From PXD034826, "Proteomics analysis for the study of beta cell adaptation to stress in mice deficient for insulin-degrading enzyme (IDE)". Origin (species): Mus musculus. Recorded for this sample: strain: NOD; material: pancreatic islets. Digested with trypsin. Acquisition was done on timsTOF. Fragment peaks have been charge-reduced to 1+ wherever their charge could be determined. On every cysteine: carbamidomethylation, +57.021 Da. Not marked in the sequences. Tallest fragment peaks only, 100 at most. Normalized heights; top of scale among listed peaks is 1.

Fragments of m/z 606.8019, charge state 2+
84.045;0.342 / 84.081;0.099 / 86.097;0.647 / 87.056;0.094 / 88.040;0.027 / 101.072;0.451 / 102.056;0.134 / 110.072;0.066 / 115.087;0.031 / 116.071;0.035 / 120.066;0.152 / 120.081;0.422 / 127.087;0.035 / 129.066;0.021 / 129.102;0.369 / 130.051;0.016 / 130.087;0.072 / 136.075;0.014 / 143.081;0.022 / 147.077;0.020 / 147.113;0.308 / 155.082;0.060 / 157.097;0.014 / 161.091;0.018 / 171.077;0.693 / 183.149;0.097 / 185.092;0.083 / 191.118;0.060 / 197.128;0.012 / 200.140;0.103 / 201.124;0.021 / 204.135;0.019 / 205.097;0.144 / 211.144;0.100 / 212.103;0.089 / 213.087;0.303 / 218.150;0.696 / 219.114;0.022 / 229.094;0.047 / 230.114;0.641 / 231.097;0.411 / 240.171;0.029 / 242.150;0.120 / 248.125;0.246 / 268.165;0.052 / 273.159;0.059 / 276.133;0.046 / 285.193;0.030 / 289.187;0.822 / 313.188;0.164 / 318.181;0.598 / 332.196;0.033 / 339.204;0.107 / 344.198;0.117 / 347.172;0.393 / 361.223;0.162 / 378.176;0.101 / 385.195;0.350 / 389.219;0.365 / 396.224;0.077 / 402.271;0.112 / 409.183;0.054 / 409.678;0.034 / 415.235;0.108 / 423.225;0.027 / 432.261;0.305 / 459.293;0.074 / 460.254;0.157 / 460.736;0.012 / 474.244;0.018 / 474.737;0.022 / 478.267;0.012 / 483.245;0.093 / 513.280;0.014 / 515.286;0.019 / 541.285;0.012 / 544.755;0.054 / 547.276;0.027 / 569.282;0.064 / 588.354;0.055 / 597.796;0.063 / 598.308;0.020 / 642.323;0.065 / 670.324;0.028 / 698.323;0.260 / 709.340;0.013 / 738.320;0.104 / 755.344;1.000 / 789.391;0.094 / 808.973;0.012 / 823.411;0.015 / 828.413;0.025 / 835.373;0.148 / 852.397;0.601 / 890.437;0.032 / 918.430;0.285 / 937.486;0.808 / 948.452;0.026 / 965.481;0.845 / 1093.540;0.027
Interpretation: NNRPSEGPLQT
Chance of being right: 0.99
PTMs: none | Formula: C49H81N17O19 | Error: -0.2 ppm | Matched intensity: 48% | Bonds covered: 8 of 10 | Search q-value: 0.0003 | Observed mass: 1211.589 Da | Specificity: one end was not made by the enzyme | Residues whose order the peaks leave open: P4-S5
Peak assignments: 755.344 [b(7)]; 965.481 [b(9)]; 937.486 [a(9)]; 86.097 [immonium L/I]; 230.114 [y(2)-H2O]; 852.397 [b(8)]; 101.072 [immonium Q]; 231.097 [y(2)-NH3]; 385.195 [b(3)]; 84.045 [immonium E-H2O]; 698.323 [b(6)]; 248.125 [y(2)]; 120.066 [y(1)]; 835.373 [b(8)-NH3]; 102.056 [y(1)-H2O]; 339.204 [internal-PLQ]; 738.320 [b(7)-NH3]; 378.176 [b(7)^2]; 87.056 [a(1)]; 483.245 [b(9)^2]; 396.224 [internal-GPLQ]; 569.282 [b(5)]; 597.796 [precursor-H2O^2]; 268.165 [internal-GPL]; 229.094 [b(2)]; 670.324 [a(6)]; 547.276 [b(10)^2]; 1093.540 [b(10)]; 948.452 [b(9)-NH3]; 828.413 [y(8)]; 515.286 [y(5)]; 474.244 [b(9)-H2O^2]; 541.285 [a(5)]